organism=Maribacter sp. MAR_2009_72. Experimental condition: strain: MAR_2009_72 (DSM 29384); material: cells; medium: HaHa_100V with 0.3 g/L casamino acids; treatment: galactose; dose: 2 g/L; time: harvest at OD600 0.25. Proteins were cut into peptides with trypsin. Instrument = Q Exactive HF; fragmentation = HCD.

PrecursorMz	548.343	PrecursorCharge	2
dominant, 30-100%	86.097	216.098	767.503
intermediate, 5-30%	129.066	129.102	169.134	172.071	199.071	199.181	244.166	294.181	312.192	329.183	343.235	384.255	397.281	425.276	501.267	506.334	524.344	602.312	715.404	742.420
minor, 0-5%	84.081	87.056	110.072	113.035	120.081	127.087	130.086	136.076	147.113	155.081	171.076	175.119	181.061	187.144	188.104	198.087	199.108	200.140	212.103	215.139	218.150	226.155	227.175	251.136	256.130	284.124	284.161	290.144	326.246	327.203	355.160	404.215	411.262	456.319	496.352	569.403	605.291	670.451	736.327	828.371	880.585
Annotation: 147.113 -> y1+ +K, 244.166 -> y2+ +P, 343.235 -> y3+ +V, 456.319 -> y4+ +I, 569.403 -> y5+ +L, 670.451 -> y6+ +T, 767.503 -> y7+ +P, 384.255 -> y7++, 880.585 -> y8+ +I, 216.098 -> b2+ +TN, 329.183 -> b3+ +I, 129.102 -> y1-H2O+, 130.086 -> y1-NH3+, 226.155 -> y2-H2O+, 198.087 -> b2-H2O+, 199.071 -> b2-NH3+, 188.104 -> a2+, 187.144 -> int(TL-CO), 199.108 -> int(PT), 199.181 -> int(LI-CO), 215.139 -> int(TL), 227.175 -> int(LI), 294.181 -> int(IPT-H2O), 312.192 -> int(IPT), 326.246 -> int(LIV), 425.276 -> int(IPTL), 524.344 -> int(PTLIV), 84.081 -> Imm-K-NH3, 86.097 -> Imm-L/I, 87.056 -> Imm-N
Interpretation: TNIPTLIVPK
Certainty: almost certain, 99%
Mods: none
Chemical formula: C51H90N12O14
Theoretical neutral mass: 1094.6699 Da
Share of listed intensity explained: 69%
Backbone bonds with an ion: 8 of 9
Protein match: Nucleotide-binding universal stress protein, UspA family (SAMN05192540_1012, A0A1H4KMU6)
Location: 127-136
Observed mass: 1094.671 Da